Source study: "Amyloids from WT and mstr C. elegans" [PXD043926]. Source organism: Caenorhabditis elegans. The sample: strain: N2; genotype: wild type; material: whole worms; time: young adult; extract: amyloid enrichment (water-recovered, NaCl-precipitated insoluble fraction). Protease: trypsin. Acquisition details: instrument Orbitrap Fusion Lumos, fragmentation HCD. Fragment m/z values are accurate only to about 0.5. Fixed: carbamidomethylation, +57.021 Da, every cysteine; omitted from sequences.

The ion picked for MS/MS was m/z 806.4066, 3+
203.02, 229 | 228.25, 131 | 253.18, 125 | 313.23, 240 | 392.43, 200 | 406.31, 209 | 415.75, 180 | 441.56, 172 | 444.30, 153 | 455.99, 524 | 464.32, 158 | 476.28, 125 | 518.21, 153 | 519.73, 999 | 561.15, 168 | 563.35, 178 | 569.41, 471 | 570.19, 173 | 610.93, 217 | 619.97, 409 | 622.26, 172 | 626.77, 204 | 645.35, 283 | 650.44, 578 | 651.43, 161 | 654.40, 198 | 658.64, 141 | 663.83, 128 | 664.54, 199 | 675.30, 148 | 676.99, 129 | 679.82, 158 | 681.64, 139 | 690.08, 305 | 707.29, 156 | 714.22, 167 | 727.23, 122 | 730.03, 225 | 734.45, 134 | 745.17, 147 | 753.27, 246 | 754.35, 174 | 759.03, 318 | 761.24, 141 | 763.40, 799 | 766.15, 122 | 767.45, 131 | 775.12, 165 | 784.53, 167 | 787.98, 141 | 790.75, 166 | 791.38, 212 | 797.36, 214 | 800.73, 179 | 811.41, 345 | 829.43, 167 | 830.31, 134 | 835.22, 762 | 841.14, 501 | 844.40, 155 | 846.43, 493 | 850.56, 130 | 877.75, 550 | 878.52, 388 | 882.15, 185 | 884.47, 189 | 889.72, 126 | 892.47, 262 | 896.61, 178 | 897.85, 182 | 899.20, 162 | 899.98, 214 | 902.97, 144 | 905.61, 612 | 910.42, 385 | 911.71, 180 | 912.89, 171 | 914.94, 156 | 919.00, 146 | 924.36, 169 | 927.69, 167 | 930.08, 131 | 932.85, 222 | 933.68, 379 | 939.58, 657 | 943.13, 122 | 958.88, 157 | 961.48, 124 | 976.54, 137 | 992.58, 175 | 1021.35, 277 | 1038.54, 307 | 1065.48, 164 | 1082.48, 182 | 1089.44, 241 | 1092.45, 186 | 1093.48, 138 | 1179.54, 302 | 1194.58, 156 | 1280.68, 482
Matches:
* AHRGELFVQVTSAEELSSSNQK 0.99
PTMs: none
Intensity explained: 35%
Protein: Oligomycin sensitivity conferral protein (atp-3, Q7JNG1)
Location: 149-170
Protein's organism: Caenorhabditis elegans
Order not shown by the fragments: A1-L6, A13-E14, S19-K22
Peak annotations:
519.73,b9++
763.40,y7
650.44,y6
877.75,y16++
455.99,b8++
1280.68,y12
569.41,b10++
619.97,b11++
910.42,b8
811.41,b7
1038.54,b9
690.08,y13++ or b13-H2O++
1179.54,y11
892.47,y8
610.93,b11-H2O++
406.31,b7++
884.47,b16++
1092.45,y10
800.73,parent-H2O+++
563.35,y5
651.43,y6 isotope
1093.48,y10 isotope
663.83,b12++
476.28,y4